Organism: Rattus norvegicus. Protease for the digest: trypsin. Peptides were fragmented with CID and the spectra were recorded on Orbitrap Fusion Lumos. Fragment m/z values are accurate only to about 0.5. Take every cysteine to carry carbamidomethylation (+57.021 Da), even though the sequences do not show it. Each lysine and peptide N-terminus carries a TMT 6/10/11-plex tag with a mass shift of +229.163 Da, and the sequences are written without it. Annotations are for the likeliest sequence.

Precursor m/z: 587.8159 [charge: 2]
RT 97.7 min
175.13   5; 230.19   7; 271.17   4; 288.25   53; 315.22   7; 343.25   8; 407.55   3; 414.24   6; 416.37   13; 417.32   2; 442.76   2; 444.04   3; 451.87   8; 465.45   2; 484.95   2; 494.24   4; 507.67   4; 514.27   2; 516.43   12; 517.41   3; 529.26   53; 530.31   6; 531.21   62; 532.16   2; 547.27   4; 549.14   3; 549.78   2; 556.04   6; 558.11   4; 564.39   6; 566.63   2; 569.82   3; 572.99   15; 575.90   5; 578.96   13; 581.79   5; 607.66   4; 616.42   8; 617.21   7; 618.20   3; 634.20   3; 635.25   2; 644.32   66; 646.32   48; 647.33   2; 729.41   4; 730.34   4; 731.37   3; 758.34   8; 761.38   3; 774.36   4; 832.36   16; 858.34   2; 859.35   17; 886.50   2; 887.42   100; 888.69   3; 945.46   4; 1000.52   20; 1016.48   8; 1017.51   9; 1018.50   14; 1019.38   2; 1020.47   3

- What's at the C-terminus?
  Arginine (R)

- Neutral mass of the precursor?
  1173.617 Da, obtained as 2 × (m/z − 1.00728).

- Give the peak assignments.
  175.13 is y1 +R, 288.25 is y2 +I, 531.21 is y4 +NE, 646.32 is y5 +D, 761.38 is y6 +D, 832.36 is y7 +A, 343.25 is b1 +I, 414.24 is b2 +A, 529.26 is b3 +D, 644.32 is b4 +D, 758.34 is b5 +N, 887.42 is b6 +E, 1000.52 is b7 +I, 271.17 is y2-17, 514.27 is y4-17, 315.22 is a1, 859.35 is a6, 578.96 is precursor-18^2+, 530.31 is b3 13C, 532.16 is y4 13C, 647.33 is y5 13C

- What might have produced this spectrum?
  IADDNEIR
Estimated confidence: high

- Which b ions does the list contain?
  b1, b2, b3, b4, b5, b6 and b7.

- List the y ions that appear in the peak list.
  y1, y2, y4, y5, y6 and y7.

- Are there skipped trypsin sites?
  Zero missed sites.